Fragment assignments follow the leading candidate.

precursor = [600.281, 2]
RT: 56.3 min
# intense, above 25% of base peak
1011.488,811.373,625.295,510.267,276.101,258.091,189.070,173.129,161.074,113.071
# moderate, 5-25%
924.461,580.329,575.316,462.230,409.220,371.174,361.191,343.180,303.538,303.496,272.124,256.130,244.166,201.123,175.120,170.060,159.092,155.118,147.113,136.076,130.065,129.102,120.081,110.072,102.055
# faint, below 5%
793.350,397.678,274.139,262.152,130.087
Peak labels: 175.120 is y(1), 262.152 is y(2), 409.220 is y(3), 510.267 is y(4), 625.295 is y(5), 811.373 is y(6), 924.461 is y(7), 1011.488 is y(8), 189.070 is b(2), 276.101 is b(3), 397.678 is y(6)-NH3²⁺, 258.091 is b(3)-H2O, 371.174 is b(4)-H2O, 161.074 is a(2), 173.129 is int. SI-CO, 201.123 is int. SI, 120.081 is Imm-F, 159.092 is Imm-W
Matches:
* GMSIWDTFSR	near certain
PTMs: none; Share of listed intensity explained: 68%; Backbone bonds with an ion: 8 of 9; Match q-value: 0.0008; Order not shown by the fragments: G1-M2

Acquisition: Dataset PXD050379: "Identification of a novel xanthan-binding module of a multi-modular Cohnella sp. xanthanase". Sample from Cohnella sp. Sample conditions: strain: 56 VKM B-36720; genome: JAZDQE000000000; material: culture supernatant (secretome); extract: in-gel tryptic digest. Protein cleavage by trypsin. Acquired on Q Exactive HF with HCD.